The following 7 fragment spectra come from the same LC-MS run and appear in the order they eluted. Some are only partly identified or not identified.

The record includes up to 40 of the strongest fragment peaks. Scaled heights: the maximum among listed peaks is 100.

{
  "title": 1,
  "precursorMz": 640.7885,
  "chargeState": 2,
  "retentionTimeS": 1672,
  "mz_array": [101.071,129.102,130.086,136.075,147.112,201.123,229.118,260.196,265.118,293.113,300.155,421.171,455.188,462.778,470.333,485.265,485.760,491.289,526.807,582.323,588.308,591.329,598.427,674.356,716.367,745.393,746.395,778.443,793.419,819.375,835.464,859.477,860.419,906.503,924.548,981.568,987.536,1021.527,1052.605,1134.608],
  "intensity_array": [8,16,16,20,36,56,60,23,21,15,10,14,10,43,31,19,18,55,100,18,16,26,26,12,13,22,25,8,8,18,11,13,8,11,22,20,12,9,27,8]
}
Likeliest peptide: GGPSYCGAPTSQR, moderate
Peaks accounted for: 136.075 [imm(Y)], 819.375 [y(8)], 588.308 [y(5)], 716.367 [y(7)], 101.071 [imm(Q)]

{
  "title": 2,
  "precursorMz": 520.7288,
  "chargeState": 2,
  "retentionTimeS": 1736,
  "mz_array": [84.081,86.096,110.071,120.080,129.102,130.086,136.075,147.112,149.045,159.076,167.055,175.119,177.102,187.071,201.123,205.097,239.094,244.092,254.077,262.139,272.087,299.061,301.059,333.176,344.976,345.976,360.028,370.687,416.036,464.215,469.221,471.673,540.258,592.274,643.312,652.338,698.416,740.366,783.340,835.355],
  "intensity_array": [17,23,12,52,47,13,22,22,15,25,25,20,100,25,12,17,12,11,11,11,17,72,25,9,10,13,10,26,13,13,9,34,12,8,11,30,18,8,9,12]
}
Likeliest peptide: GFDQQMADK selected as M+1, very strong
Formula: C43H66N12O16S
Peaks accounted for: 177.102 [a(2)], 120.080 [imm(F)], 129.102 [y(1)-H2O], 147.112 [y(1)], 84.081 [imm(K-NH3)], 205.097 [b(2)], 464.215 [y(4)], 130.086 [y(1)-NH3], 835.355 [y(7)], 262.139 [y(2)], 333.176 [y(3)], 592.274 [y(5)]

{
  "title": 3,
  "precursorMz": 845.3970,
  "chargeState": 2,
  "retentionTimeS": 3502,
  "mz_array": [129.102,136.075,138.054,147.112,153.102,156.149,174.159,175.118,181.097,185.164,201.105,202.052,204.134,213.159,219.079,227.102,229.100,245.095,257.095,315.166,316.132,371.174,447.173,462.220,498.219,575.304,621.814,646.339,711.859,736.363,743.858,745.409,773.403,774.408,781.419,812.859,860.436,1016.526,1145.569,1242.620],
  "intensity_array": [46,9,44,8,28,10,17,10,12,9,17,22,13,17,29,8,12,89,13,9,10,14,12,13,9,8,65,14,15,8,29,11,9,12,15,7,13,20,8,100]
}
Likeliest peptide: AM[+15.9949]PMPEGVDVAIEEGK selected as M+1, strong or AMPM[+15.9949]PEGVDVAIEEGK selected as M+1, very weak
Too few site-determining ions to place the modification firmly.
Formula: C71H117N17O26S2
Peaks accounted for for the first candidate: 1242.620 [y(12)], 245.095 [internal-M[+15.9949]P], 621.814 [y(12)^2+], 129.102 [y(1)-H2O], 219.079 [b(2)], 1016.526 [y(10)], 201.105 [internal-PM-CO], 646.339 [y(6)], 462.220 [y(4)], 860.436 [y(8)], 204.134 [y(2)], 229.100 [internal-PM], 447.173 [b(4)], 745.409 [y(7)], 316.132 [b(3)], 498.219 [internal-PEGVD], 315.166 [y(3)-H2O], 147.112 [y(1)], 227.102 [internal-PE], 575.304 [y(5)], 1145.569 [y(11)]

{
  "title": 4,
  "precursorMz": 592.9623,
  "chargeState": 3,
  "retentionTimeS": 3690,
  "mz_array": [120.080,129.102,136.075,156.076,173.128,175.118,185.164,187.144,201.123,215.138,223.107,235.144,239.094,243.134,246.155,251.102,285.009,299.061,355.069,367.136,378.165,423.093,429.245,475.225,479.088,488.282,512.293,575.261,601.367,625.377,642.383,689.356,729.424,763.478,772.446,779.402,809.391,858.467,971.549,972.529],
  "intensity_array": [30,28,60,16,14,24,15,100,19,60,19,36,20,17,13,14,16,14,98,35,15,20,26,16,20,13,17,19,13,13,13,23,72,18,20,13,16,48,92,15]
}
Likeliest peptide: VYDVTEFLENHPGGAK selected as M+1, weak or SYELPDGNVITIGNER, very weak
More than one peptide fits the precursor and some of the fragments.
Peaks accounted for for the first candidate: 136.075 [imm(Y)], 235.144 [a(2)], 120.080 [imm(F)], 129.102 [y(1)-H2O], 429.245 [y(5)], 201.123 [y(2)-NH3], 809.391 [y(8)], 378.165 [b(3)]

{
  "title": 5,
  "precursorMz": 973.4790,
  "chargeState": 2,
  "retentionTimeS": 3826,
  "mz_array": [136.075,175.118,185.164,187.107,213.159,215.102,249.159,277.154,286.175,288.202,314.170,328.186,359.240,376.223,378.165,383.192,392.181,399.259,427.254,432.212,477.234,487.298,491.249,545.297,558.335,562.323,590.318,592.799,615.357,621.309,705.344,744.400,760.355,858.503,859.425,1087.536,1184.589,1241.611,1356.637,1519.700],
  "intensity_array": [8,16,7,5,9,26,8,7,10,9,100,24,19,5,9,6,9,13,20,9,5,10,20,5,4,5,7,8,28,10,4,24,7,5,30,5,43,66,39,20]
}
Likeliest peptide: unassigned

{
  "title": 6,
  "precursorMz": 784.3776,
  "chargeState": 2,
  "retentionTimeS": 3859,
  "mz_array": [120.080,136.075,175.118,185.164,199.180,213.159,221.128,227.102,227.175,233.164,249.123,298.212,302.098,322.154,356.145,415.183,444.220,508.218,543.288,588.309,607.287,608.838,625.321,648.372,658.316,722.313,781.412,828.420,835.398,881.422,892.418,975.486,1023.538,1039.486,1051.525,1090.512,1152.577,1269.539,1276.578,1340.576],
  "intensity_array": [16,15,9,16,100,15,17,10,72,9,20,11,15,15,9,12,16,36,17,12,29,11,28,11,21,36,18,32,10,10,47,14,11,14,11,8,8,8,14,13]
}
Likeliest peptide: ILADDFGLDVGEM[+15.9949]R selected as M+1, very strong
Formula: C67H107N17O24S
Peaks accounted for: 199.180 [a(2)], 227.175 [b(2)], 892.418 [y(8)], 508.218 [y(4)], 722.313 [y(6)], 828.420 [y(8)-CH4SO], 607.287 [y(5)], 658.316 [y(6)-CH4SO], 543.288 [y(5)-CH4SO], 444.220 [y(4)-CH4SO], 120.080 [imm(F)], 322.154 [y(2)], 302.098 [internal-ADD], 975.486 [y(9)-CH4SO], 1039.486 [y(9)], 1276.578 [y(12)-CH4SO], 1340.576 [y(12)], 415.183 [internal-LADD], 298.212 [b(3)], 835.398 [y(7)], 175.118 [y(1)], 1269.539 [y(11)], 1090.512 [y(10)-CH4SO]

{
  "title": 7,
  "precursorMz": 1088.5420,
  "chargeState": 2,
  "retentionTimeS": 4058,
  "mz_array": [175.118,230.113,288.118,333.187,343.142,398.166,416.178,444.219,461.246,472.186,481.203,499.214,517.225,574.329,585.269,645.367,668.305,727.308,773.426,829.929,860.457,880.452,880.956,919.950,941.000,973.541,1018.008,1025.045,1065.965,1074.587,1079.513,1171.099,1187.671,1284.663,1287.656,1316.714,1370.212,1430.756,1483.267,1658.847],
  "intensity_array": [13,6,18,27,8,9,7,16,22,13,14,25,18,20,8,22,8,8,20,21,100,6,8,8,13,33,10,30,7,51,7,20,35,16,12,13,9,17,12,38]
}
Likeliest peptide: GATGETPMNELTISQALQSAR selected as M+1, very strong
Formula: C89H151N27O34S
Peaks accounted for: 860.457 [y(8)], 1074.587 [y(10)], 1658.847 [y(15)], 1187.671 [y(11)], 973.541 [y(9)], 333.187 [y(3)], 499.214 [b(6)-H2O], 461.246 [y(4)], 645.367 [y(6)], 829.929 [y(15)^2+], 574.329 [y(5)], 773.426 [y(7)], 517.225 [b(6)], 288.118 [internal-TGE], 1430.756 [y(13)], 444.219 [y(4)-NH3], 472.186 [internal-PMNE], 175.118 [y(1)], 1316.714 [y(12)], 398.166 [b(5)-H2O], 585.269 [internal-PMNEL], 880.956 [y(16)^2+ iso1], 343.142 [internal-PMN], 727.308 [b(8)-H2O], 416.178 [b(5)], 880.452 [y(16)^2+], 230.113 [b(3)]

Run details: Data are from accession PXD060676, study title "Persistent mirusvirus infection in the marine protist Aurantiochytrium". Recorded for this sample: organism: Aurantiochytrium limacinum; strain: ATCC MYA-1381. Enzymatic digestion was performed using trypsin. How were the spectra acquired? On Orbitrap Fusion Lumos, using HCD.